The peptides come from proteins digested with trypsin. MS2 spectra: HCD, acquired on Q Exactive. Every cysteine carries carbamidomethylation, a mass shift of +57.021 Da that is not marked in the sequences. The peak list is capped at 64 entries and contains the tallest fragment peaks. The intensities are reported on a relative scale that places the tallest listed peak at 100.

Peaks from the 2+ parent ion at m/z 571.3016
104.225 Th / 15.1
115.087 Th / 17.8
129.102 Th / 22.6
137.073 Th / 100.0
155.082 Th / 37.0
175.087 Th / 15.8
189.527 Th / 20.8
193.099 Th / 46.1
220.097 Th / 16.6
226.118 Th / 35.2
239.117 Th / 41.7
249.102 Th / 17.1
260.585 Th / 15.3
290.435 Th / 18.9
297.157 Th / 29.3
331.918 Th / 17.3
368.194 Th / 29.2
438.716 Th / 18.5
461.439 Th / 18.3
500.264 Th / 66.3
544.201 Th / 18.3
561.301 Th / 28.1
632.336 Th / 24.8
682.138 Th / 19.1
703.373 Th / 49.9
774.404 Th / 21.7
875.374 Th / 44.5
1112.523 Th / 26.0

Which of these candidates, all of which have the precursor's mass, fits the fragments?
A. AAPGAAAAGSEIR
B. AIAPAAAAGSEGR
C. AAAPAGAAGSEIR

Candidate A: AAPGAAAAGSEIR. Per candidate, the matched b and y ions number 7 for A, 0 for B and 4 for C.

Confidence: very high
Ions assigned: {"500.264": "y11 2+", "703.373": "y7", "226.118": "APG internal", "297.157": "b4", "368.194": "b5", "561.301": "y5", "632.336": "y6", "774.404": "y8", "115.087": "a2"}